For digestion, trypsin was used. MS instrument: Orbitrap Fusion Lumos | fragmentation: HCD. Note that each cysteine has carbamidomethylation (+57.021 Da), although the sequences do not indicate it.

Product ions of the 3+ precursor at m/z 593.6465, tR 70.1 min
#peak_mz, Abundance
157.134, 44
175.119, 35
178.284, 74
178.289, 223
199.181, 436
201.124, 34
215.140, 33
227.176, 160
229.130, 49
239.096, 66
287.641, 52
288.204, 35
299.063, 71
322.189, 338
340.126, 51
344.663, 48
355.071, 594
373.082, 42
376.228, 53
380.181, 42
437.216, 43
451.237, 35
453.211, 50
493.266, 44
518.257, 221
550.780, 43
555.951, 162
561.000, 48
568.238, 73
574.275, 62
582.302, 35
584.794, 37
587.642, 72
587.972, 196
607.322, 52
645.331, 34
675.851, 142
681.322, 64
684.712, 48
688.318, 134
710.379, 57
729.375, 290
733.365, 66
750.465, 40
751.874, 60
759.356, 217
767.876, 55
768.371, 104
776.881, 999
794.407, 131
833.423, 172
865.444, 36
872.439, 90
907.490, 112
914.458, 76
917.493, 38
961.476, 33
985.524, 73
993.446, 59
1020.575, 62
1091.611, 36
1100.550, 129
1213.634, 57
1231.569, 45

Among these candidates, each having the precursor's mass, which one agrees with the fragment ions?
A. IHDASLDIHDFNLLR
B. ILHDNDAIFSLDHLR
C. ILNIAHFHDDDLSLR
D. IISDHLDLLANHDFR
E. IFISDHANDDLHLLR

Best fit: D
b and y ions that find a matching peak: 5 for A, 5 for B, 5 for C, 26 for D and 3 for E.

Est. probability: 0.99
Matched peaks: 175.119: y1; 322.189: y2; 437.216: y3; 574.275: y4; 287.641: y4++; 688.318: y5; 344.663: y5++; 759.356: y6; 380.181: y6++; 872.439: y7; 985.524: y8; 493.266: y8++; 1100.550: y9; 550.780: y9++; 1213.634: y10; 607.322: y10++; 675.851: y11++; 733.365: y12++; 776.881: y13++; 518.257: y13+++; 833.423: y14++; 555.951: y14+++; 227.176: b2; 794.407: b7; 907.490: b8; 1020.575: b9; 1091.611: b10; 729.375: b13++; 767.876: y13-H2O++; 768.371: y13-NH3++; 199.181: a2; 587.642: precursor-H2O+++; 587.972: precursor-NH3+++; 201.124: int. IS; 340.126: int. SDH; 453.211: int. ISDH